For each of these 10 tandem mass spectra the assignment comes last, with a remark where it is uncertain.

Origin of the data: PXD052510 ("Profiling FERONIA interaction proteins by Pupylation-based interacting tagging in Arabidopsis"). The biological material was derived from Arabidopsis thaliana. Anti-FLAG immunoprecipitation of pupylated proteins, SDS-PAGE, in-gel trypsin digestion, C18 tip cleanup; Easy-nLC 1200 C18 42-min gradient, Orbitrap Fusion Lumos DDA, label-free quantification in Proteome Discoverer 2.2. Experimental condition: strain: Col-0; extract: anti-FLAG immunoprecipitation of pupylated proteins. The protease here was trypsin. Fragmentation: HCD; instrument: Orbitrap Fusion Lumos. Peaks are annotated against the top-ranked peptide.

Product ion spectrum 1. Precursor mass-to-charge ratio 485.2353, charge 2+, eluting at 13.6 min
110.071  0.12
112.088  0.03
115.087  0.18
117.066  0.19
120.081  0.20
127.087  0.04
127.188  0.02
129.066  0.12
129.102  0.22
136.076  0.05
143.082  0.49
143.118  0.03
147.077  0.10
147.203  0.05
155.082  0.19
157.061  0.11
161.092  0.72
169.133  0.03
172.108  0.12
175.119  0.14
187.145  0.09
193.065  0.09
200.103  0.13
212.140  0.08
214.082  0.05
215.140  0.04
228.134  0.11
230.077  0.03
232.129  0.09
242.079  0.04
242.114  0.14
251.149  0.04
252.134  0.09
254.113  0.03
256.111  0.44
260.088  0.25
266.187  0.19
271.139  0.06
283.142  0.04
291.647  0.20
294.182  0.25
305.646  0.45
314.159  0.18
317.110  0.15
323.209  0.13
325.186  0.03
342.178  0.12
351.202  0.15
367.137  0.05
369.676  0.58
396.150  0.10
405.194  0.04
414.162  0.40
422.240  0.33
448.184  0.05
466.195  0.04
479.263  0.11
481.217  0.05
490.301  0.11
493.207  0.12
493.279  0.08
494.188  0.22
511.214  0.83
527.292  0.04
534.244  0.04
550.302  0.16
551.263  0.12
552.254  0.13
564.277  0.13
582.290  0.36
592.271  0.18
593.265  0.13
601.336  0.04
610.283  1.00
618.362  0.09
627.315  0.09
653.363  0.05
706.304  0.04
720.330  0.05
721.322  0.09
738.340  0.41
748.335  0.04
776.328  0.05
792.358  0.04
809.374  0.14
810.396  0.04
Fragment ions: {"161.092": "y2", "232.129": "y3", "653.363": "y7", "260.088": "b2", "317.110": "b3", "414.162": "b4", "511.214": "b5", "610.283": "b6", "738.340": "b7", "809.374": "b8", "143.082": "y2-18", "342.178": "y4-18", "242.079": "b2-18", "396.150": "b4-18", "493.207": "b5-18", "592.271": "b6-18", "720.330": "b7-18", "721.322": "b7-17", "792.358": "b8-17", "117.066": "a1", "582.290": "a6", "252.134": "int(GPP)", "271.139": "int(QAA)", "294.182": "int(PPV)", "325.186": "int(PVQ)", "351.202": "int(GPPV)", "422.240": "int(PPVQ)", "493.279": "int(PPVQA)"}
Hits:
#1 [+57.0215]-SDGPPVQAAA (prob. 0.70)
#2 anything else (prob. 0.30)
Observed mass: 968.456 Da

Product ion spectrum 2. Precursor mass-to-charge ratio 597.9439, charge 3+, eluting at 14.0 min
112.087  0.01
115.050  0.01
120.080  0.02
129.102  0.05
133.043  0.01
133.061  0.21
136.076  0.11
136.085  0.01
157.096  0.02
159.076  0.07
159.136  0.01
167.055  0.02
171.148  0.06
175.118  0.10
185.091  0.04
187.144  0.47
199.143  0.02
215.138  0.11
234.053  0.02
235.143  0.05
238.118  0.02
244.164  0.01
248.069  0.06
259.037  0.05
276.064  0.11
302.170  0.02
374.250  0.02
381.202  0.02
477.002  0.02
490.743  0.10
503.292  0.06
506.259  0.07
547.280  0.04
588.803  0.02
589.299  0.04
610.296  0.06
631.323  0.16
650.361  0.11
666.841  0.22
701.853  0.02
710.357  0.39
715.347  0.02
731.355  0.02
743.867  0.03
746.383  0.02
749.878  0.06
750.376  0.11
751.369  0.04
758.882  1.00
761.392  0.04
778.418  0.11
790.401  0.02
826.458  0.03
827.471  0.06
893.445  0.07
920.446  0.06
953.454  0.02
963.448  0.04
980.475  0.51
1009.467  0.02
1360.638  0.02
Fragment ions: {"175.118": "y1", "610.296": "y6", "631.323": "y14^2+", "666.841": "y15^2+", "710.357": "y16^2+", "758.882": "y17^2+", "506.259": "y17^3+", "276.064": "b2", "749.878": "y17-18^2+", "750.376": "y17-17^2+", "248.069": "a2", "115.050": "int(GG)", "129.102": "int(VG-28)", "157.096": "int(VG)", "159.076": "int(SA)", "185.091": "int(PS)", "112.087": "Imm-R-17", "120.080": "Imm-F", "133.043": "Imm-C(cam)"}
Hits:
#1 DC[+57.0215]PSAGGGR[+14.0157]GGPVGGFSSR (prob. 0.35)
#2 anything else (prob. 0.65)
Observed mass: 1790.810 Da

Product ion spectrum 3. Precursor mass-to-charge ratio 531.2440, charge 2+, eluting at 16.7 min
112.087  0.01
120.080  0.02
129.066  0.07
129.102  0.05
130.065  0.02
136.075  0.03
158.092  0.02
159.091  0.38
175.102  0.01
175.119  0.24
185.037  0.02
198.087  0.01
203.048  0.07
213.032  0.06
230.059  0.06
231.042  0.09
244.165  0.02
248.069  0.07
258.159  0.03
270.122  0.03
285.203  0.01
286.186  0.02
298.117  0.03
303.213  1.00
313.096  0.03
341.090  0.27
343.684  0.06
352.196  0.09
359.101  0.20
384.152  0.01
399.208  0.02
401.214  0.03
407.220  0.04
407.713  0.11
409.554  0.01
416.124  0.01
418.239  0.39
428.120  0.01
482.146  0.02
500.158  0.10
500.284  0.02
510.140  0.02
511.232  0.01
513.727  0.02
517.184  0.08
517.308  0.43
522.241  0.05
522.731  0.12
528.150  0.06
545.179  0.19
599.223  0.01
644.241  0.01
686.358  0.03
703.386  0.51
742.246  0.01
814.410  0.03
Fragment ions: {"175.119": "y1", "303.213": "y2", "418.239": "y3", "517.308": "y4", "703.386": "y5", "352.196": "y5^2+", "231.042": "b2", "359.101": "b3", "545.179": "b4", "158.092": "y1-17", "285.203": "y2-18", "286.186": "y2-17", "401.214": "y3-17", "500.284": "y4-17", "686.358": "y5-17", "343.684": "y5-17^2+", "814.410": "y6-17", "407.220": "y6-18^2+", "407.713": "y6-17^2+", "213.032": "b2-18", "341.090": "b3-18", "528.150": "b4-17", "742.246": "b6-17", "203.048": "a2", "517.184": "a4", "522.241": "precursor-18^2+", "522.731": "precursor-17^2+", "112.087": "Imm-R-17", "159.091": "Imm-W"}
Hits:
#1 C[+39.9949]SQWVDKR (prob. 0.75)
#2 anything else (prob. 0.25)
Observed mass: 1060.473 Da

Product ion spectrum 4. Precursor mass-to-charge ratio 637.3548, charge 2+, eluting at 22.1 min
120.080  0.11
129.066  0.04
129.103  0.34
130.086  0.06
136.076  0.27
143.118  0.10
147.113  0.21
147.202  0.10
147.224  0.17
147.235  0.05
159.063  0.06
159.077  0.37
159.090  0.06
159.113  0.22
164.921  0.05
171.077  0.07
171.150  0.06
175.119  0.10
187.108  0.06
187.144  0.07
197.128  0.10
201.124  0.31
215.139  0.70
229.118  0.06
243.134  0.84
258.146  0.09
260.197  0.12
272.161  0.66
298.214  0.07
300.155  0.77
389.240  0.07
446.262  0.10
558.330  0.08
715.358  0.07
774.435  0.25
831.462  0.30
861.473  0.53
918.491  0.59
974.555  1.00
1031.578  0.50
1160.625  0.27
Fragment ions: {"147.113": "y1", "260.197": "y2", "446.262": "y3", "774.435": "y6", "831.462": "y7", "918.491": "y8", "1031.578": "y9", "1160.625": "y10", "243.134": "b2", "129.103": "y1-18", "130.086": "y1-17", "215.139": "a2", "258.146": "int(LSG)"}
Hits:
#1 IELSGTQVE[+57.0215]IK (prob. 0.65)
#2 anything else (prob. 0.35)
Observed mass: 1272.695 Da

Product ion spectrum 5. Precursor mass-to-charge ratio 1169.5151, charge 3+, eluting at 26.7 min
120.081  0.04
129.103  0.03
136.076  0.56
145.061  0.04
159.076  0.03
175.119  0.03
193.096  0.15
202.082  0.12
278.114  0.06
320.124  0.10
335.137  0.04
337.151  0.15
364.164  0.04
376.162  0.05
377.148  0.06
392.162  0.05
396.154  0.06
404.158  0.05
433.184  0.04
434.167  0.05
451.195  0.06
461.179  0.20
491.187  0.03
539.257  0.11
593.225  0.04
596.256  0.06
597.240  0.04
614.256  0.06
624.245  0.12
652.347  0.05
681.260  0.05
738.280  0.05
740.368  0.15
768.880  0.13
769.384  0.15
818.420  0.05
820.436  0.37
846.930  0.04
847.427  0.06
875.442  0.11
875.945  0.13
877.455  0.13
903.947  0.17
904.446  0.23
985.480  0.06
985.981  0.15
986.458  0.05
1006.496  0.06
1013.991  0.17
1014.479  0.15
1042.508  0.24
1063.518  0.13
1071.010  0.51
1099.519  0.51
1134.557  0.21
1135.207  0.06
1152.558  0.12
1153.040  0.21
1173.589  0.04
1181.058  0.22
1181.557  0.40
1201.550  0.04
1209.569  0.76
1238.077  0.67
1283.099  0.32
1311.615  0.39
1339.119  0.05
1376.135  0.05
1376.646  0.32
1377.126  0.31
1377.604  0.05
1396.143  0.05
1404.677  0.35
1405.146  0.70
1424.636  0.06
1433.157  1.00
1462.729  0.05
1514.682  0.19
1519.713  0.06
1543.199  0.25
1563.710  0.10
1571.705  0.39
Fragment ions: {"175.119": "y1", "539.257": "y5", "652.347": "y6", "820.436": "y8", "1006.496": "y9", "1063.518": "y10", "740.368": "y13^2+", "768.880": "y14^2+", "818.420": "y15^2+", "846.930": "y16^2+", "875.442": "y17^2+", "903.947": "y18^2+", "985.480": "y19^2+", "1013.991": "y20^2+", "1042.508": "y21^2+", "1071.010": "y22^2+", "1099.519": "y23^2+", "1181.058": "y24^2+", "1209.569": "y25^2+", "1238.077": "y26^2+", "1311.615": "y27^2+", "1376.135": "y28^2+", "1433.157": "y30^2+", "1514.682": "y31^2+", "1543.199": "y32^2+", "1571.705": "y33^2+", "145.061": "b2", "202.082": "b3", "1462.729": "y13-17", "1519.713": "y14-17", "1396.143": "y29-17^2+", "1424.636": "y30-17^2+", "404.158": "b5-18", "461.179": "b6-18", "624.245": "b7-18", "681.260": "b8-18", "738.280": "b9-18", "278.114": "int(GGY)", "335.137": "int(GGYG)", "120.081": "Imm-F", "136.076": "Imm-Y", "769.384": "y14^2+ M+1", "847.427": "y16^2+ M+1", "875.945": "y17^2+ M+1", "904.446": "y18^2+ M+1", "985.981": "y19^2+ M+1", "1181.557": "y24^2+ M+1"}
Hits:
#1 SGGYGGYGGEFGGYGGGGYGGGVGPYRGE[+57.0215]PALGYSGR (prob. 0.75)
#2 anything else (prob. 0.25)
Observed mass: 3505.523 Da

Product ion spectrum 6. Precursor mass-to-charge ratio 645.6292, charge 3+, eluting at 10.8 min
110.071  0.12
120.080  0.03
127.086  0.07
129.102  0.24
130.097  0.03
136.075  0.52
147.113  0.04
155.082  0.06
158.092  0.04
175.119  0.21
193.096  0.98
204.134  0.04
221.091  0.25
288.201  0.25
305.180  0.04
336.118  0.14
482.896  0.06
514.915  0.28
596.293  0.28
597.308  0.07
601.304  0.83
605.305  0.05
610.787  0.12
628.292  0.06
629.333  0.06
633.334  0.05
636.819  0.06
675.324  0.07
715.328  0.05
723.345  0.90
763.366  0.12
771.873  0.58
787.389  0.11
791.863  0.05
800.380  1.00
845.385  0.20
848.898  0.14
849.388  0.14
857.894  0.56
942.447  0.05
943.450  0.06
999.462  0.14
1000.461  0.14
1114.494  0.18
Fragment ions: {"175.119": "y1", "601.304": "y6", "610.787": "y12^2+", "723.345": "y14^2+", "771.873": "y15^2+", "800.380": "y16^2+", "857.894": "y17^2+", "221.091": "b2", "336.118": "b3", "942.447": "b9", "999.462": "b10", "158.092": "y1-17", "763.366": "y15-17^2+", "791.863": "y16-17^2+", "848.898": "y17-18^2+", "849.388": "y17-17^2+", "193.096": "a2", "127.086": "int(GP-28)", "155.082": "int(GP)", "136.075": "Imm-Y", "1000.461": "b10 M+1"}
Hits:
#1 GYDGPPQGR[+14.0157]GGYDGPSQGR (prob. 0.75)
#2 GYDGPPQGRGGYD[+14.0157]GPSQGR (prob. 0.10)
#3 anything else (prob. 0.15)
Same sequence; the site is what is uncertain.
Observed mass: 1933.866 Da

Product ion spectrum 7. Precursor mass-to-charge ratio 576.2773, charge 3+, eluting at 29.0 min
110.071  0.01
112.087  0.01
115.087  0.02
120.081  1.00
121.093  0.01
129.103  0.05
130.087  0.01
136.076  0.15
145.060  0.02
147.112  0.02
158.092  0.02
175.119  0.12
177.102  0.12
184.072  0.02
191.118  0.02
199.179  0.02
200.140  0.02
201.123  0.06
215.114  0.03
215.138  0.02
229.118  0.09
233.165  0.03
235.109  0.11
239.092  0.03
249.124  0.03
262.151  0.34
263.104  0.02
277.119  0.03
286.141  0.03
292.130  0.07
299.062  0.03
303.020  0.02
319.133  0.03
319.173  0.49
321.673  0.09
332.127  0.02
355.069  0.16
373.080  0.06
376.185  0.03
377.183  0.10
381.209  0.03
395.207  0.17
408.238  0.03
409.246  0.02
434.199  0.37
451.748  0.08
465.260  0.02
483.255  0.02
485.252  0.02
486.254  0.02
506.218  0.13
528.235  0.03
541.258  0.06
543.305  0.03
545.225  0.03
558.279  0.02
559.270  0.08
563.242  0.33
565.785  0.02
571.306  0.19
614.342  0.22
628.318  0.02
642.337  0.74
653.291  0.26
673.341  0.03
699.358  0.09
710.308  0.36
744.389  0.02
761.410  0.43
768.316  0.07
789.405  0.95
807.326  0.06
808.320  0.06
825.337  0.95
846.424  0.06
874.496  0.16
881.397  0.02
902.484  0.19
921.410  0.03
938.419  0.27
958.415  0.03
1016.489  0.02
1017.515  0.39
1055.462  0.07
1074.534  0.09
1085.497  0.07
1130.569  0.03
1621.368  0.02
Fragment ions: {"175.119": "y1", "262.151": "y2", "434.199": "y3", "563.242": "y4", "710.308": "y5", "825.337": "y6", "938.419": "y7", "1085.497": "y8", "408.238": "b4", "642.337": "b6", "321.673": "b6^2+", "789.405": "b7", "395.207": "b7^2+", "902.484": "b8", "451.748": "b8^2+", "1017.515": "b9", "158.092": "y1-17", "807.326": "y6-18", "614.342": "a6", "761.410": "a7", "874.496": "a8", "201.123": "int(LD-28)", "229.118": "int(LD)", "235.109": "int(YA)", "249.124": "int(FE-28)", "263.104": "int(DF)", "277.119": "int(FE)", "292.130": "int(GYA)", "376.185": "int(FLD)", "112.087": "Imm-R-17", "120.081": "Imm-F", "136.076": "Imm-Y"}
Hits:
#1 RPPGYAFLDFED[+57.0215]SR (prob. 0.65)
#2 RPPGYAFLDFE[+57.0215]DSR (prob. 0.05)
#3 anything else (prob. 0.30)
Same sequence; the site is what is uncertain.
Observed mass: 1725.810 Da

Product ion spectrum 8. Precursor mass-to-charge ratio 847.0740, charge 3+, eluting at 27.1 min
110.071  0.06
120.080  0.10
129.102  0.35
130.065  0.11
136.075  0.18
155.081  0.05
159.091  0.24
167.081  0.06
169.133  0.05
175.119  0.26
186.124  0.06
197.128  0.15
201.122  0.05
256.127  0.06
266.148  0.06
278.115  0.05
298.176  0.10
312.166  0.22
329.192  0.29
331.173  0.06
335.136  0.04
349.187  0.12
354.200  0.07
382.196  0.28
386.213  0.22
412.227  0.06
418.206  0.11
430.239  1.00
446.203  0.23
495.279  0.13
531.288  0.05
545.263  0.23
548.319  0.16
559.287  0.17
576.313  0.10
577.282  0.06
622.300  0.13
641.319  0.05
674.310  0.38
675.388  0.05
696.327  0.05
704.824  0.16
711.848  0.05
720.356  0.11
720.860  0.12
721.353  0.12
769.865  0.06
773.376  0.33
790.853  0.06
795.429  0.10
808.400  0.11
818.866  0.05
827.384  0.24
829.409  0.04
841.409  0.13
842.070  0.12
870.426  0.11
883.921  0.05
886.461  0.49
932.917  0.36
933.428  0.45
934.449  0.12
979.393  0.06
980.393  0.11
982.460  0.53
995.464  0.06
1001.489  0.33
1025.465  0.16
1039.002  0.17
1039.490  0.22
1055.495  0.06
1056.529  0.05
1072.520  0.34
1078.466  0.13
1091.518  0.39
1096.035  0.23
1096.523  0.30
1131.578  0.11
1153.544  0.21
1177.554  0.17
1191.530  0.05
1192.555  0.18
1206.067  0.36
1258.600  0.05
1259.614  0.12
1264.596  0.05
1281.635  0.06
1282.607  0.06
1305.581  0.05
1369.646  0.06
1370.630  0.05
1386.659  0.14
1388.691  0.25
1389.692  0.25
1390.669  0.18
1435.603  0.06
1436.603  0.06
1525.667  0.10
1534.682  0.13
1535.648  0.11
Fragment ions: {"175.119": "y1", "329.192": "y3", "430.239": "y4", "545.263": "y5", "674.310": "y6", "773.376": "y7", "886.461": "y8", "1001.489": "y9", "1072.520": "y10", "1258.600": "y11", "1386.659": "y12", "790.853": "y14^2+", "932.917": "y17^2+", "982.460": "y18^2+", "1039.002": "y19^2+", "1096.035": "y20^2+", "1177.554": "y21^2+", "1206.067": "y22^2+", "186.124": "b2", "349.187": "b3", "576.313": "b5", "675.388": "b6", "1153.544": "b11", "577.282": "b11^2+", "1281.635": "b12", "641.319": "b12^2+", "769.865": "b14^2+", "827.384": "b15^2+", "883.921": "b16^2+", "1055.495": "b19^2+", "312.166": "y3-17", "412.227": "y4-18", "1369.646": "y12-17", "331.173": "b3-18", "446.203": "b4-17", "559.287": "b5-17", "829.409": "b8-17", "1264.596": "b12-17", "818.866": "b15-17^2+", "548.319": "a5", "841.409": "precursor-17^3+", "155.081": "int(PG)", "256.127": "int(TPG)", "278.115": "int(YN)", "335.136": "int(GYN)", "136.075": "Imm-Y", "159.091": "Imm-W"}
Hits:
#1 KGYNIVGNIGDQWADLVEDTPGR with a sodium ion in place of a proton (+21.982 Da); the site is not settled (prob. 0.90)
Observed mass: 2538.200 Da

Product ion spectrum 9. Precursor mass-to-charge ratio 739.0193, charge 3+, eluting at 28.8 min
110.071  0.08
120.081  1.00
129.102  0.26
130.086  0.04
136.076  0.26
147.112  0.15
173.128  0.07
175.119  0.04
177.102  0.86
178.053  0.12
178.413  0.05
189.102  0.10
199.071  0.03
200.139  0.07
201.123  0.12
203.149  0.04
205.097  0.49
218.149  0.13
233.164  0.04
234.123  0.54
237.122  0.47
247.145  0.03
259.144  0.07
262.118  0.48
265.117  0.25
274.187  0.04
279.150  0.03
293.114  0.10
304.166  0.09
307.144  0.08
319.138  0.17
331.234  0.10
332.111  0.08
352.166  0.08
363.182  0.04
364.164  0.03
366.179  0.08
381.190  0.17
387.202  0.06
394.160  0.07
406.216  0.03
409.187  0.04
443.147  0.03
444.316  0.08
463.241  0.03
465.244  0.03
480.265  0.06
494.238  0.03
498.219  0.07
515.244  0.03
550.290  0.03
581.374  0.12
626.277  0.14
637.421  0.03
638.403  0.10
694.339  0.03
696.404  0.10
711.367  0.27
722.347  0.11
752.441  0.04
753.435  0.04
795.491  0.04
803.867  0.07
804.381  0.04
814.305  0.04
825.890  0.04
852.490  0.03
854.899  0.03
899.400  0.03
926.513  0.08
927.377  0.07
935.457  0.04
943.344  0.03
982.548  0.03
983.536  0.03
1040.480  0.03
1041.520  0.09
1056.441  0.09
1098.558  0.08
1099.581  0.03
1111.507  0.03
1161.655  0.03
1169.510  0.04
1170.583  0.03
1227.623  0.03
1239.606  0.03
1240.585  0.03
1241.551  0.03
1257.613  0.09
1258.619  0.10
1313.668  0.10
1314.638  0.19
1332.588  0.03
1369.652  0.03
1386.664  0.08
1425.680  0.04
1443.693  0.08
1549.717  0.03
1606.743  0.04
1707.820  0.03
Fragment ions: {"147.112": "y1", "218.149": "y2", "331.234": "y3", "444.316": "y4", "581.374": "y5", "696.404": "y6", "926.513": "y8", "1098.558": "y9", "1227.623": "y10", "1314.638": "y11", "1443.693": "y12", "722.347": "y12^2+", "1606.743": "y13", "803.867": "y13^2+", "205.097": "b2", "262.118": "b3", "409.187": "b4", "129.102": "y1-18", "130.086": "y1-17", "200.139": "y2-18", "201.123": "y2-17", "1425.680": "y12-18", "177.102": "a2", "234.123": "a3", "381.190": "a4", "237.122": "int(TY-28)", "247.145": "int(FV)", "265.117": "int(TY)", "293.114": "int(YE)", "304.166": "int(GFV)", "352.166": "int(FGF)", "366.179": "int(DHL)", "394.160": "int(TYE)", "465.244": "int(VDHL)", "110.071": "Imm-H", "120.081": "Imm-F", "136.076": "Imm-Y"}
Hits:
#1 GFGFVTYESED[+57.0215]MVDHLLAK (prob. 0.25)
#2 GFGFVTYE[+57.0215]SEDMVDHLLAK (prob. 0.25)
#3 GFGFVTYESEDMVD[+57.0215]HLLAK (prob. 0.10)
#4 GFGFVTYESEDMVDH[+57.0215]LLAK (prob. 0.05)
#5 anything else (prob. 0.35)
Same sequence; the site is what is uncertain.
Observed mass: 2214.036 Da

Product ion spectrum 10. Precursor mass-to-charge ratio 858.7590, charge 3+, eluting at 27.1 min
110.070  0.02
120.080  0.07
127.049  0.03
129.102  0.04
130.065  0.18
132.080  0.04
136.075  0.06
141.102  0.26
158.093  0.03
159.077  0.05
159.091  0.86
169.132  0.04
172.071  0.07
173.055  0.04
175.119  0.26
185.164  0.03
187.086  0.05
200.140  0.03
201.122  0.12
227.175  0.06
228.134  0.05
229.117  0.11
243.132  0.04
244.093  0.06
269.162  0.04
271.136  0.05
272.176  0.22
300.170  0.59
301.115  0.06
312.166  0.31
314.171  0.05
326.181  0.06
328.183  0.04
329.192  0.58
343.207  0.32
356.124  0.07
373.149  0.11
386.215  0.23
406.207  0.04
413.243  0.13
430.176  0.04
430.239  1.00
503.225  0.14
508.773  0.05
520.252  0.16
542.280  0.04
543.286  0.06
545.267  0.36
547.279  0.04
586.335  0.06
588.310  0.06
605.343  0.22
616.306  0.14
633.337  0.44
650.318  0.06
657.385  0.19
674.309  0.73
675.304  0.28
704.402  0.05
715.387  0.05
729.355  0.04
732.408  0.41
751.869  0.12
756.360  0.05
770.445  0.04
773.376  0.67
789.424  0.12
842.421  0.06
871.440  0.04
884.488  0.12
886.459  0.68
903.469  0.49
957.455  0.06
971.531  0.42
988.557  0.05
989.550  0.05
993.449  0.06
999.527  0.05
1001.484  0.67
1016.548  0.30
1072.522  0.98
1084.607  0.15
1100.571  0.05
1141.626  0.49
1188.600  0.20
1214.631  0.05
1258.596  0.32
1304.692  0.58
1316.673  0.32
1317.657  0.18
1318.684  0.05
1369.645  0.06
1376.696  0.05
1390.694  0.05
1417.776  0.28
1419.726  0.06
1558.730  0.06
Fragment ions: {"175.119": "y1", "329.192": "y3", "430.239": "y4", "545.267": "y5", "674.309": "y6", "773.376": "y7", "886.459": "y8", "1001.484": "y9", "1072.522": "y10", "1258.596": "y11", "1558.730": "y14", "406.207": "b3", "520.252": "b4", "633.337": "b5", "732.408": "b6", "789.424": "b7", "903.469": "b8", "1016.548": "b9", "508.773": "b9^2+", "1188.600": "b11", "1316.673": "b12", "751.869": "b13^2+", "158.093": "y1-17", "312.166": "y3-17", "756.360": "y7-17", "1369.645": "y12-17", "503.225": "b4-17", "616.306": "b5-17", "715.387": "b6-17", "386.215": "b7-18^2+", "999.527": "b9-17", "650.318": "b12-17^2+", "605.343": "a5", "704.402": "a6", "988.557": "a9", "172.071": "int(GN)", "173.055": "int(GD)", "200.140": "int(NI-28)", "201.122": "int(DL-28)", "228.134": "int(NI)", "229.117": "int(DL)", "244.093": "int(DQ)", "301.115": "int(GDQ)", "328.183": "int(DLV)", "373.149": "int(WAD)", "136.075": "Imm-Y", "159.091": "Imm-W"}
Hits:
#1 [+57.0215]-KGYNIVGNIGDQWADLVEDTPGR (prob. 0.45)
#2 K[+57.0215]GYNIVGNIGDQWADLVEDTPGR (prob. 0.15)
#3 anything else (prob. 0.40)
Same sequence; the site is what is uncertain.
Observed mass: 2573.255 Da